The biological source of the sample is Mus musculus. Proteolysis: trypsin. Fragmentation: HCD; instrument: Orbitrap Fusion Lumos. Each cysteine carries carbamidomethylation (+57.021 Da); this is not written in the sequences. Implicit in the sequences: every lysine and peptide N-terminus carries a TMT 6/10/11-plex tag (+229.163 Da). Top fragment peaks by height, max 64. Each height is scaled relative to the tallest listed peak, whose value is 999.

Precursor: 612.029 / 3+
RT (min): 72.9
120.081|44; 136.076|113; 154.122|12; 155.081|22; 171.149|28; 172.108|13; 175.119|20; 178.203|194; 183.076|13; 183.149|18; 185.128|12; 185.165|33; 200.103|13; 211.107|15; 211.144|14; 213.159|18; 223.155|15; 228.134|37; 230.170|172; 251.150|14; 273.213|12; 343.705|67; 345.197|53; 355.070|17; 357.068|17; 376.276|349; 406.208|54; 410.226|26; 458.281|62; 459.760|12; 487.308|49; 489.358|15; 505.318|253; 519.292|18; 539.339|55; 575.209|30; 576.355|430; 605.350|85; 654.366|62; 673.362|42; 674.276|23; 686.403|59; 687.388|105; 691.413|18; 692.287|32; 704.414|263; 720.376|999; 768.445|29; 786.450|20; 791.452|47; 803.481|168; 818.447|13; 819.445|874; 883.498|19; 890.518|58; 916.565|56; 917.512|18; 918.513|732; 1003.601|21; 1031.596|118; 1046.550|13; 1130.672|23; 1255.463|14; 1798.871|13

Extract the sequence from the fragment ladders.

The precursor at m/z 612.029, charge 3+, has a neutral mass of 1833.065 Da.

The y series goes from the C-terminus, and its starting value is water plus a proton (19.018):
y1 376.276: +357.258 = K(+229.16)
y2 505.318: +129.042 = E
y3 576.355: +71.037 = A
y4 704.414: +128.059 = Q
y5 803.481: +99.067 = V
y6 916.565: +113.084 = L/I
MH+ exceeds the last y ion by 917.51, corresponding to an open gap

b series from the N-terminal end, starting value H+ (1.007):
b1 345.197: +344.190 = D with the terminal +229.16
b2 458.281: +113.084 = L/I
b3 605.350: +147.069 = F
b4 720.376: +115.026 = D
b5 819.445: +99.069 = V
b6 918.513: +99.068 = V
b7 1031.596: +113.083 = L/I
b8 1130.672: +99.076 = V

This spectrum was matched to DLFDVVIVQAEK, which has a computed mass of 1833.065 Da. The ladders do not distinguish L from I.

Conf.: secure, 99%
Assignments: 720.376 [b4]; 819.445 [b5]; 918.513 [b6]; 576.355 [y3]; 376.276 [y1]; 704.414 [y4]; 505.318 [y2]; 230.170 [intact tag]; 803.481 [y5]; 1031.596 [b7]; 687.388 [y4-NH3]; 605.350 [b3]; 343.705 [y4-H2O++]; 458.281 [b2]; 686.403 [y4-H2O]; 890.518 [a6]; 916.565 [y6]; 345.197 [b1]; 487.308 [y2-H2O]; 791.452 [a5]; 120.081 [Imm-F]; 228.134 [VQ internal]; 185.165 [VI-CO internal]; 1130.672 [b8]; 1003.601 [a7]; 786.450 [y5-NH3]; 213.159 [VI internal]; 172.108 [QA-CO internal]; 200.103 [QA internal]